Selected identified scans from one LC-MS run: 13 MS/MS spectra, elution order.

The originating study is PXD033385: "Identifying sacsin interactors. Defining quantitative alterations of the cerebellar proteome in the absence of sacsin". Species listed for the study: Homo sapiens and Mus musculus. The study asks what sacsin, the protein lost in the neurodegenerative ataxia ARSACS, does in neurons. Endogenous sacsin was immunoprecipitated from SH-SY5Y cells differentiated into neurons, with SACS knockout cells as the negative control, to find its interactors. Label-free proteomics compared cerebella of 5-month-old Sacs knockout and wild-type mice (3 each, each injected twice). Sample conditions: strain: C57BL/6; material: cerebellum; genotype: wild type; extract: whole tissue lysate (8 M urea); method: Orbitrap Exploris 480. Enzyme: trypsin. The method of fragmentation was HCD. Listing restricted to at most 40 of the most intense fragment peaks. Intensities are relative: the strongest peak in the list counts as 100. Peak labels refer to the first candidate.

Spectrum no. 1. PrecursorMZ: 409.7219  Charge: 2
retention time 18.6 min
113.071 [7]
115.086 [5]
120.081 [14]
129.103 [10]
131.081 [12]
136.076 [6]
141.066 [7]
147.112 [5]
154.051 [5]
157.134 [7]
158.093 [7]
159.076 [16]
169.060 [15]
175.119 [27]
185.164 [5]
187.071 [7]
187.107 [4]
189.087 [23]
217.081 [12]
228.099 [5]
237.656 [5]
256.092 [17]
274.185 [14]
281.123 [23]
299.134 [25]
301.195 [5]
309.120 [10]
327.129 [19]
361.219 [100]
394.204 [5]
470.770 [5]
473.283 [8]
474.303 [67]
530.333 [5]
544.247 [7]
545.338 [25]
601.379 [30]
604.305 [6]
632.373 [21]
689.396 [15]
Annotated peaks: y1-NH3 (158.093) | a2 (159.076) | b2-H2O (169.060) | y1 (175.119) | b2 (187.071) | int. SV (187.107) | y4++ (237.656) | b3-H2O (256.092) | y2 (274.185) | b4-H2O (327.129) | y3 (361.219) | y4 (474.303) | y5 (545.338) | y6 (632.373) | y7 (689.396)
Rank 1: EGSALSVR
Conf.: 99%
Alternatives: none in contention
Chemical formula: C33H59N11O13
Bonds covered: 7 of 7
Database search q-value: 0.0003

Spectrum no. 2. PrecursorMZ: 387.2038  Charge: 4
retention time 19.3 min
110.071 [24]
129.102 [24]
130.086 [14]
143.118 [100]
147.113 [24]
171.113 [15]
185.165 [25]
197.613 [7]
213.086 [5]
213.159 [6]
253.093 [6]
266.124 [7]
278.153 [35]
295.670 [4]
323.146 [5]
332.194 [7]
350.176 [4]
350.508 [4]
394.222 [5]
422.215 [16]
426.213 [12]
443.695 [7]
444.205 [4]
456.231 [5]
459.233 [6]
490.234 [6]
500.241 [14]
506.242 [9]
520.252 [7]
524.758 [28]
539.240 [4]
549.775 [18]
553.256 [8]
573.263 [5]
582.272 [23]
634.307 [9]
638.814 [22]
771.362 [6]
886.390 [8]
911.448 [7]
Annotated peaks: imm(H) (110.071) | y1-H2O (129.102) | y1-NH3 (130.086) | a2 (143.118) | y1 (147.113) | b2 (171.113) | int. LV-CO (185.165) | int. PD (213.086) | int. LV (213.159) | int. DH (253.093) | int. HGA (266.124) | y2 (278.153) | y9+++ (350.176) | y9+++ isotope (350.508) | y11+++ (426.213) | y8++ (456.231) | y12+++ (459.233) | y4 (490.234) | y9++ (524.758) | y10-H2O++ (573.263) | y10++ (582.272) | y11++ (638.814) | y8 (911.448)
Rank 1: GLVLDHGARHPDMK
Conf.: 99%
Alternatives: none in contention
Chemical formula: C66H108N22O19S
Bonds covered: 8 of 13
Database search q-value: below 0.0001

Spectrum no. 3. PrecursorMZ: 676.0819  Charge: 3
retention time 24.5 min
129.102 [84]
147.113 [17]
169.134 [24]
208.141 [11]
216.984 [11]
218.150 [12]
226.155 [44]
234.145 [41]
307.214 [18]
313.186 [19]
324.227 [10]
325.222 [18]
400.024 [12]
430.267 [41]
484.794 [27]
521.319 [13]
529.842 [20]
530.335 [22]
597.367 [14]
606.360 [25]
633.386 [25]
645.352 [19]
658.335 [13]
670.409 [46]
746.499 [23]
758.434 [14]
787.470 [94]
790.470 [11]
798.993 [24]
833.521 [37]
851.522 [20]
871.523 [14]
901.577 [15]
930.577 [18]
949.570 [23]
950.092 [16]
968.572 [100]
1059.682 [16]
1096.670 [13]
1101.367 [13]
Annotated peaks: y1-H2O (129.102) | y1 (147.113) | b2-H2O (208.141) | b2 (226.155) | y2 (234.145) | b3-H2O (307.214) | int. SPK (313.186) | int. PIL (324.227) | b3 (325.222) | y4 (430.267) | y9++ (484.794) | b10-NH3++ (521.319) | b10++ (529.842) | y11++ (597.367) | int. PPVSPK (606.360) | y18+++ (633.386) | y6 (645.352) | p-NH3+++ (670.409) | b7 (746.499) | y7 (758.434) | y15++ (787.470) | b15-NH3++ (790.470) | b15++ (798.993) | b8 (833.521) | y16++ (851.522) | y8 (871.523) | b9 (930.577) | y18++ (949.570) | y9 (968.572) | y10 (1096.670)
Rank 1: KPVKPPVSPKPILSQPVSK
Conf.: 99%
Alternatives: none in contention
Chemical formula: C95H164N24O24
Bonds covered: 14 of 18
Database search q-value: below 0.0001

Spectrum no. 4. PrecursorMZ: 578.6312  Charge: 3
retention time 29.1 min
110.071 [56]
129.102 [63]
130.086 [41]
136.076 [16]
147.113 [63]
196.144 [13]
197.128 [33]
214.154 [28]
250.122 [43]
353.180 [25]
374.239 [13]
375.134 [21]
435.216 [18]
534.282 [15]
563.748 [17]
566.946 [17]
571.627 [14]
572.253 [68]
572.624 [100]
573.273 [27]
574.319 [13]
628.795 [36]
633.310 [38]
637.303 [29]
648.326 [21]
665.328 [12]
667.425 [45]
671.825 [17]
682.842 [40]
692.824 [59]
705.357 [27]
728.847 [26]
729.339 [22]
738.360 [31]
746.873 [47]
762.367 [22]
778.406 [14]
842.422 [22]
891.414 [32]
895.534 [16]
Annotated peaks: y1-H2O (129.102) | y1-NH3 (130.086) | imm(Y) (136.076) | y1 (147.113) | a2 (214.154) | b3-NH3 (353.180) | y3 (374.239) | p-H2O+++ (572.624) | y5 (574.319) | y10++ (633.310) | b11-H2O++ (671.825) | y11++ (682.842) | b12-H2O++ (728.847) | b12-NH3++ (729.339) | y12-NH3++ (738.360) | y12++ (746.873)
Rank 1: QLQVERDQYAENLK
Conf.: 90%
Alternatives: none in contention
Chemical formula: C74H120N22O26
Bonds covered: 6 of 13
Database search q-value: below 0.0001

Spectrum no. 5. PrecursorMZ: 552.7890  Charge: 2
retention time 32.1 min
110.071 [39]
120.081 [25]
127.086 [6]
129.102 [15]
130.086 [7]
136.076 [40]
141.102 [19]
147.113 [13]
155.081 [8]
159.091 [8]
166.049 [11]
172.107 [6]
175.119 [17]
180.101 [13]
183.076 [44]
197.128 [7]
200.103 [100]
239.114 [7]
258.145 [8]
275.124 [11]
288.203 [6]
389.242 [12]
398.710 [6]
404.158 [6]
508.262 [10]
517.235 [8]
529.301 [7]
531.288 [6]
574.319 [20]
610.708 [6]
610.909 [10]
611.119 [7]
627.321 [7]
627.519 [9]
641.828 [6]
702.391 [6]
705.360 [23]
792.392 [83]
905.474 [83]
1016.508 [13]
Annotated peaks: y1-H2O (129.102) | y1-NH3 (130.086) | y1 (147.113) | a2 (172.107) | b2-NH3 (183.076) | b2 (200.103) | y2-H2O (258.145) | y3 (389.242) | int. SMGQ (404.158) | y9-H2O++ (508.262) | y5 (574.319) | y6 (705.360) | y7 (792.392) | y8 (905.474) | y9-NH3 (1016.508)
Rank 1: AQISMGQLEK
Conf.: 99%
Alternatives: none in contention
Chemical formula: C46H81N13O16S
Bonds covered: 6 of 9
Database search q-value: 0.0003

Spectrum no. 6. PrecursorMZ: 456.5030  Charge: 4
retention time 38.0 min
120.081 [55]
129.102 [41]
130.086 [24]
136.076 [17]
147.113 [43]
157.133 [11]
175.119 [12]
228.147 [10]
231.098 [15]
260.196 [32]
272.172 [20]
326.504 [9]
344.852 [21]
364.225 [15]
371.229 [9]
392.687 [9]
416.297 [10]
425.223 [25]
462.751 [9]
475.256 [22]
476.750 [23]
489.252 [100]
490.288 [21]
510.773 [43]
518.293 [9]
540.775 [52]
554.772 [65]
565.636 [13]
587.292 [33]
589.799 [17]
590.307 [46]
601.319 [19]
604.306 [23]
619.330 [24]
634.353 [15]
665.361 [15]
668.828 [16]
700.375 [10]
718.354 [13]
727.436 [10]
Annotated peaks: imm(F) (120.081) | y1 (175.119) | y2 (272.172) | b8++ (476.750) | b10++ (589.799)
Rank 1: RESTRPPQPEFLLPR
Conf.: 90%
Alternatives: none in contention
Chemical formula: C81H131N25O23
Bonds covered: 4 of 14
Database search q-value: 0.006
Another precursor seems to contribute: RAPFDLFENKK (3+), giving y1 (147.113) | b2 (228.147) | y4 (518.293) | b5 (587.292) | y5 (665.361) | b6 (700.375)

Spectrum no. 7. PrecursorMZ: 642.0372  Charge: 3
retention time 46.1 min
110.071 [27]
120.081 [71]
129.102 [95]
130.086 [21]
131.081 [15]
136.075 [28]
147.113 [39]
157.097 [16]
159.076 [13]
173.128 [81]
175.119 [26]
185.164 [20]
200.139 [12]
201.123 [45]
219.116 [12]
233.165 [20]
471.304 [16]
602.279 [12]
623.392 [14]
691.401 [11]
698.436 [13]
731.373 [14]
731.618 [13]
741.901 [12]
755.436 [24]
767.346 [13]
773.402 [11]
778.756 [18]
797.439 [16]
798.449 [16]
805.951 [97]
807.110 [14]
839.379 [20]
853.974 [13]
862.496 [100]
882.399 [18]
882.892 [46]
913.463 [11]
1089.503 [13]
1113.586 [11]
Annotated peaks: y1-H2O (129.102) | y1-NH3 (130.086) | y1 (147.113) | a2 (173.128) | b2 (201.123) | y4 (471.304) | y12++ (691.401) | y6 (698.436) | y13++ (755.436) | y14-NH3++ (797.439) | y14++ (805.951) | y15-NH3++ (853.974) | y15++ (862.496) | b10 (1113.586)
Rank 1: SLLTQVRAEDLNIAPRK
Conf.: 99%
Alternatives: none in contention
Chemical formula: C83H146N26O26
Bonds covered: 8 of 16
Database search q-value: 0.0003

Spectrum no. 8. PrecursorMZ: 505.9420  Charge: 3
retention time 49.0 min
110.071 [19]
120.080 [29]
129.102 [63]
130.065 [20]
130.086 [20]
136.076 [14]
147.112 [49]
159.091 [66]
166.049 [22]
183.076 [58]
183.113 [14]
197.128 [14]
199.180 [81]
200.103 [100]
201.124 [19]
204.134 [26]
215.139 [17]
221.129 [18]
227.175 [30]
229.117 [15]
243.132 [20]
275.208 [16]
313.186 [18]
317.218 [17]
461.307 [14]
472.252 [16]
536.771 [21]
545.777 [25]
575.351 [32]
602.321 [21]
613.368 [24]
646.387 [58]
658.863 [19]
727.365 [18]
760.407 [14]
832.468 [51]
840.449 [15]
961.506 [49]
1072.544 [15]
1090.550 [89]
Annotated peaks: y1-H2O (129.102) | y1-NH3 (130.086) | y1 (147.112) | imm(W) (159.091) | b2-NH3 (183.076) | int. LI-CO (199.180) | b2 (200.103) | int. IE-CO (215.139) | int. LI (227.175) | int. IE (243.132) | y2 (275.208) | b3 (313.186) | y4 (461.307) | y8-H2O++ (472.252) | y9-H2O++ (536.771) | y9++ (545.777) | y5 (575.351) | y10++ (602.321) | y6 (646.387) | y11++ (658.863) | y7 (832.468) | y8 (961.506) | y9-H2O (1072.544) | y9 (1090.550)
Rank 1: AQLIEEWANSVKK
Conf.: 99%
Alternatives: none in contention
Chemical formula: C68H110N18O21
Bonds covered: 10 of 12
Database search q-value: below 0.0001

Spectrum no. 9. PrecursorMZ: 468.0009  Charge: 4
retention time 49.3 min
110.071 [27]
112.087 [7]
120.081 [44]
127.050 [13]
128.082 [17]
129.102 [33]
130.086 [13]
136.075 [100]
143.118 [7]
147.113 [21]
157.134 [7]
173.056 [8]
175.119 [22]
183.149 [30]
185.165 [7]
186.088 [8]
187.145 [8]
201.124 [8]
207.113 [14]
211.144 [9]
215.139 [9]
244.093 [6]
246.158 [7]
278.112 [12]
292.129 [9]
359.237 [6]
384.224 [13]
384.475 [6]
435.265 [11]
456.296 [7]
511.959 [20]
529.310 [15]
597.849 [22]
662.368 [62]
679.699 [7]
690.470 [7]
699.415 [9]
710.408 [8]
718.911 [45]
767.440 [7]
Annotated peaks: imm(H) (110.071) | imm(R-NH3) (112.087) | imm(Y) (136.075) | b2 (173.056) | y1 (175.119) | int. PL-CO (183.149) | int. PL (211.144) | y2 (246.158) | y3 (359.237) | y13++++ (384.224) | y13++++ isotope (384.475) | y13+++ (511.959) | y10++ (597.849) | y11++ (662.368) | y12-NH3++ (710.408) | y12++ (718.911) | y13++ (767.440)
Rank 1: GDYPLEAVRMQHLIAR
Conf.: 99%
Alternatives: none in contention
Chemical formula: C82H133N25O23S
Bonds covered: 8 of 15
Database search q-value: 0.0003

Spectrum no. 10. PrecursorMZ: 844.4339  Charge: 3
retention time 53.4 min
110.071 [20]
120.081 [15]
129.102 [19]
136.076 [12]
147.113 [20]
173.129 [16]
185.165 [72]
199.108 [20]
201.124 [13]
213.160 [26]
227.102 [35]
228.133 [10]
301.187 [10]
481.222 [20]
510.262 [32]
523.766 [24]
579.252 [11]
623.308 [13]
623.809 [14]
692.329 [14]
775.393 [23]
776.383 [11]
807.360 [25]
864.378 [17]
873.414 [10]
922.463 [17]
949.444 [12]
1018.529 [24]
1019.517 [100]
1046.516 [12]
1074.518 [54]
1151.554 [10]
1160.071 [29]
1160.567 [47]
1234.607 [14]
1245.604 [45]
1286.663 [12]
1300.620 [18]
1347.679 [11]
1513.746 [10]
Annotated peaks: imm(H) (110.071) | imm(F) (120.081) | y1-H2O (129.102) | y1 (147.113) | a2 (185.165) | int. PE-CO (199.108) | b2 (213.160) | int. PE (227.102) | b9++ (510.262) | int. PSQEH (579.252) | y11++ (623.308) | y11++ isotope (623.809) | y7 (775.393) | y8 (922.463) | b9 (1019.517) | y21-NH3++ (1151.554) | y21++ (1160.071) | y21++ isotope (1160.567) | y11 (1245.604) | b12 (1286.663)
Rank 1: VIPSQEHLDGPLPEPFSNGEIQK
Conf.: 90%
Alternatives: none in contention
Chemical formula: C113H175N29O37
Bonds covered: 6 of 22
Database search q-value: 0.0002

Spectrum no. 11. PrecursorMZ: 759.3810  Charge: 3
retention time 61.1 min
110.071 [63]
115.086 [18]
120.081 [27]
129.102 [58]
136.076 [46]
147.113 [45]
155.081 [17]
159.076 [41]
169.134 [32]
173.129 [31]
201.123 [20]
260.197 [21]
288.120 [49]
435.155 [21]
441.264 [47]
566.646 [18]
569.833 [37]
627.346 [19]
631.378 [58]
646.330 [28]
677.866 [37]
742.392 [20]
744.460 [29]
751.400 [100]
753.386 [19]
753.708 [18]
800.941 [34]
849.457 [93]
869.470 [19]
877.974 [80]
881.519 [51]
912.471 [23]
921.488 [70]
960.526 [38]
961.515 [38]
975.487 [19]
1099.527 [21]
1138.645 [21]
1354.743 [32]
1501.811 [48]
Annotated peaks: imm(H) (110.071) | imm(F) (120.081) | int. GP (155.081) | b2 (159.076) | b3 (288.120) | b4 (435.155) | y7++ (441.264) | y10++ (569.833) | y11++ (627.346) | y5 (631.378) | y12++ (677.866) | y13-H2O++ (742.392) | y6 (744.460) | y13++ (751.400) | p-H2O+++ (753.386) | p-NH3+++ (753.708) | y14++ (800.941) | y15++ (849.457) | y16-NH3++ (869.470) | y16++ (877.974) | y7 (881.519) | y17-H2O++ (912.471) | y17++ (921.488) | y10 (1138.645) | y12 (1354.743) | y13 (1501.811)
Rank 1: TGEM[+15.9949]SGPVFTDSGIHIILRTE
Conf.: 99%
Alternatives: none in contention
Chemical formula: C98H158N26O34S
Bonds covered: 13 of 20
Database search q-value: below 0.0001

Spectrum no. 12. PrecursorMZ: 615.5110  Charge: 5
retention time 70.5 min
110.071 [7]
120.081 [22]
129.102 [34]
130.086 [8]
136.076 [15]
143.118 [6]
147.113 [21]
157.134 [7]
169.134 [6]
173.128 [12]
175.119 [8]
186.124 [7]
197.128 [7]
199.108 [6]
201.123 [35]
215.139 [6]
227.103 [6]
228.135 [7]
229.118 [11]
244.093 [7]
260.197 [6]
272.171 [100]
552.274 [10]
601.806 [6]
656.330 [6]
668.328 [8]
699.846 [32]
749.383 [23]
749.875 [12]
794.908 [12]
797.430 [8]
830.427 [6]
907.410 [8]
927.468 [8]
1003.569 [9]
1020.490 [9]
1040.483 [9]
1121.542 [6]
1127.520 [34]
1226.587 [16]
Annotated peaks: imm(H) (110.071) | imm(F) (120.081) | imm(Y) (136.076) | int. TV-CO (173.128) | y1 (175.119) | int. LT-H2O (197.128) | int. TV (201.123) | int. LT (215.139) | b2 (228.135) | int. DQ (244.093) | y2 (272.171) | b10-H2O++ (552.274) | b11-H2O++ (601.806) | y10++ (656.330) | b12++ (668.328) | y11++ (699.846) | y12++ (749.383) | b8 (907.410) | y15++ (927.468) | b9 (1020.490) | b10 (1121.542)
Rank 1: INGDKTDYLTVDQLVSFLNEHQRDPR
Conf.: 90%
Alternatives: none in contention
Chemical formula: C133H209N39O45
Bonds covered: 11 of 25
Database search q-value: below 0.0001

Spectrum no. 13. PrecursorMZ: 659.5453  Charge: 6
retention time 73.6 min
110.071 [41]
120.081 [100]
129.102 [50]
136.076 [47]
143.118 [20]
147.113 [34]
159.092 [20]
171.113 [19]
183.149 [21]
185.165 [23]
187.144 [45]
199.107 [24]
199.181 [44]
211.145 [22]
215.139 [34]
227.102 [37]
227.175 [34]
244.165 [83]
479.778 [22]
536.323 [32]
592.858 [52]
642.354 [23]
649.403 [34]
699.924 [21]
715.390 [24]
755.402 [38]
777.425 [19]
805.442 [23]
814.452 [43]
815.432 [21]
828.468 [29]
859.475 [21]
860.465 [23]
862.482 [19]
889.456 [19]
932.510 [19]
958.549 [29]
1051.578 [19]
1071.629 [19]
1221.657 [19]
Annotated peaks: imm(H) (110.071) | imm(F) (120.081) | y1-H2O (129.102) | y1 (147.113) | a2 (183.149) | int. LT-CO (187.144) | int. PE-CO (199.107) | int. LI-CO (199.181) | b2 (211.145) | int. LT (215.139) | int. PE (227.102) | int. LI (227.175) | y2 (244.165) | y8++ (479.778) | y9++ (536.323) | y10++ (592.858) | y11++ (649.403) | y12++ (699.924) | b13++ (755.402) | b22+++ (814.452) | y7 (859.475) | y8 (958.549) | y9 (1071.629)
Rank 1: IPEPALIFRDEIDLLALHQAGQLTLILVDHHILPK
Conf.: 90%
Alternatives: none in contention
Chemical formula: C184H299N47O49
Bonds covered: 11 of 34
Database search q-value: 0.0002